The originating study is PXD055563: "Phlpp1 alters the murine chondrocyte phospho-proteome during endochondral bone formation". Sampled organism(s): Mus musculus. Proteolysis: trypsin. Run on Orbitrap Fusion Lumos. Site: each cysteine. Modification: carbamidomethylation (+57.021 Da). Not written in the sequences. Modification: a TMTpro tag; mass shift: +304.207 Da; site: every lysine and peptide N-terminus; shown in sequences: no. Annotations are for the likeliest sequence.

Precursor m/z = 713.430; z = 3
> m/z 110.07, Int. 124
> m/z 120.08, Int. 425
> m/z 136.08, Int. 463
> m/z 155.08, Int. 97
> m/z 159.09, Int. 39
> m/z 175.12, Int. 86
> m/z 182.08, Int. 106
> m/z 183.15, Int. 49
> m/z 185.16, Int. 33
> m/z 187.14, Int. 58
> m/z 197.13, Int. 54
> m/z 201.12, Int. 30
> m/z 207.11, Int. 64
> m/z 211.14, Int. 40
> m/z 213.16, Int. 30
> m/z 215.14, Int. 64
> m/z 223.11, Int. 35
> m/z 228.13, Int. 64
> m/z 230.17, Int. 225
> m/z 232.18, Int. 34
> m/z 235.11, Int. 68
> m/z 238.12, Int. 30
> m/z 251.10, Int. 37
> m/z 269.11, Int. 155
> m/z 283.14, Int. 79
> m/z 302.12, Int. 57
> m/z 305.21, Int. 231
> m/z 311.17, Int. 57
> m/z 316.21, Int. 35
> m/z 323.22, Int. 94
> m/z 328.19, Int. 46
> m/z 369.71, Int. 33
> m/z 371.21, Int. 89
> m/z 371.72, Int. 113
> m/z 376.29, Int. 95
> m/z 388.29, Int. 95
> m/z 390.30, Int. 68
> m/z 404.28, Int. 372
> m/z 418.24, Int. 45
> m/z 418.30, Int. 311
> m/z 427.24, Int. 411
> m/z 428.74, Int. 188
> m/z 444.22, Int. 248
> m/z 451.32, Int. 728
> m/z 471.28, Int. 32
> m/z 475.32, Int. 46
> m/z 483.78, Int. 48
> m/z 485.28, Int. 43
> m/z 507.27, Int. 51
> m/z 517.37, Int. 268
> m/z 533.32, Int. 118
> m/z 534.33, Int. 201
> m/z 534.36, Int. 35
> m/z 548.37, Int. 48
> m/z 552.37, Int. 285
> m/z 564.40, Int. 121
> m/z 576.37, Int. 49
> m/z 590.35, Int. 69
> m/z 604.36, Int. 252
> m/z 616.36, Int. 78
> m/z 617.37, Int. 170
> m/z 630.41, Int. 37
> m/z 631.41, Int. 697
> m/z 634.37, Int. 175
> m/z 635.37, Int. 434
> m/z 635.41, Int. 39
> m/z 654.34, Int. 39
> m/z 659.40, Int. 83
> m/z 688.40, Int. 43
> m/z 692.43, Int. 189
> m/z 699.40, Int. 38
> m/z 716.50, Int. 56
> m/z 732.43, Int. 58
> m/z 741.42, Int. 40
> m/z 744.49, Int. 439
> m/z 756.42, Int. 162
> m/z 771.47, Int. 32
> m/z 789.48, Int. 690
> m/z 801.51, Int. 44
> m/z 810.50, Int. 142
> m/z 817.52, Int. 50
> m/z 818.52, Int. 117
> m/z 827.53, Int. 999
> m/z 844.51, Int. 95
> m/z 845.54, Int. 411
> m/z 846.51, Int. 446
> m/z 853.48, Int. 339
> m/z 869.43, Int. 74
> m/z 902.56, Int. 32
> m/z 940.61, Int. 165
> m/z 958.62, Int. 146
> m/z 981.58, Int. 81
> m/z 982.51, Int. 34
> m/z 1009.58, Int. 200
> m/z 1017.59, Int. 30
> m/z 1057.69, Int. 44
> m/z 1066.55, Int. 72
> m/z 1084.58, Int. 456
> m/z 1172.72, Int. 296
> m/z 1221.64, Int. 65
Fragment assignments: 827.53 is b(5)-18, 451.32 is y(1), 631.41 is b(3), 789.48 is y(5)-64, 744.49 is b(4), 427.24 is y(5)^2, 845.54 is b(5), 404.28 is b(1), 853.48 is y(5), 1172.72 is b(8), 552.37 is y(2), 517.37 is b(2), 305.21 is intact tag, 692.43 is y(4)-64, 940.61 is b(6)-18, 756.42 is y(4), 958.62 is b(6), 376.29 is a(1), 302.12 is int PGM(ox), 716.50 is a(4), 483.78 is y(6)^2, 328.19 is int LVD, 418.24 is y(5)-18^2, 1057.69 is b(7), 635.41 is y(3)-64, 699.40 is y(3), 534.36 is y(2)-18, 369.71 is y(4)-18^2, 902.56 is y(6)-64, 1017.59 is y(7)-64
Proposed peptides:
#1 VLNLTLVDLPGM(ox)TK, 99%
Bond coverage: 13 of 13
Protein: Dynamin-1 (Dnm1, P39053)
Position in protein: 129-142
Species: Mus musculus
Cleavage: one end was not made by the enzyme